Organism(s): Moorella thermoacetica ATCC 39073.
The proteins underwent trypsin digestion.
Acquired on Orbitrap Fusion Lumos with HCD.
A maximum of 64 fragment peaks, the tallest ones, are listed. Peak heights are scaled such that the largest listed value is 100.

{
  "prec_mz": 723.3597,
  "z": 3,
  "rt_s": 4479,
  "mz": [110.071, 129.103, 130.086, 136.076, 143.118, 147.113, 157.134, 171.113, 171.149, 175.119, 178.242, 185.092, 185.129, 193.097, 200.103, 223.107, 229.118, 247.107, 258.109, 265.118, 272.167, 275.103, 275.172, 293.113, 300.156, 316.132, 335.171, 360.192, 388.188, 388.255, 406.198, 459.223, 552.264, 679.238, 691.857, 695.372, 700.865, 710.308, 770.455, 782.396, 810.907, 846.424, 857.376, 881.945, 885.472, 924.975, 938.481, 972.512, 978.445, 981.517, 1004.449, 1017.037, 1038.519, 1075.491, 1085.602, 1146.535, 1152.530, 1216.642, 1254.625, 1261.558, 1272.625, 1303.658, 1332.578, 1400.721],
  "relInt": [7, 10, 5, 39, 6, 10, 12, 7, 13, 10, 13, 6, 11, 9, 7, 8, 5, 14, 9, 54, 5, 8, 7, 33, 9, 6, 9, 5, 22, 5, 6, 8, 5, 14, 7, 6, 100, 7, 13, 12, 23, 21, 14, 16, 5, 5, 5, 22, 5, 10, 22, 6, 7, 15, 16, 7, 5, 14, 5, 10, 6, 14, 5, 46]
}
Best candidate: EYLAAGYPSMLSDRPELGAK - very high
Modifications: none
Molecular formula: C96H150N24O31S
Precursor mass error: -2.2 ppm
Order not fixed by the main ion series: E1-Y2, R14-E16, G18-A19
Fragment annotation: 129.103 [y1-H2O]; 130.086 [y1-NH3]; 136.076 [immonium Y]; 143.118 [int. LG-CO]; 147.113 [y1]; 171.113 [int. LG]; 185.092 [int. PS]; 200.103 [int. AAG]; 265.118 [a2]; 275.103 [b2-H2O]; 275.172 [y3]; 293.113 [b2]; 316.132 [int. PSM]; 388.188 [b3-H2O]; 388.255 [y4]; 406.198 [b3]; 459.223 [b4-H2O]; 691.857 [y13-H2O^2]; 700.865 [y13^2]; 770.455 [y7]; 782.396 [y14^2]; 810.907 [y15^2]; 846.424 [y16^2]; 881.945 [y17^2]; 885.472 [y8]; 938.481 [y18^2]; 972.512 [y9]; 1085.602 [y10]; 1216.642 [y11]; 1303.658 [y12]; 1400.721 [y13]
Likely co-fragmented peptide: LADAAFFYQEDR [z=2] - 175.119 [y1]; 185.129 [b2]; 300.156 [b3]; 710.308 [y5]; 857.376 [y6]; 1004.449 [y7]; 1075.491 [y8]; 1261.558 [y10]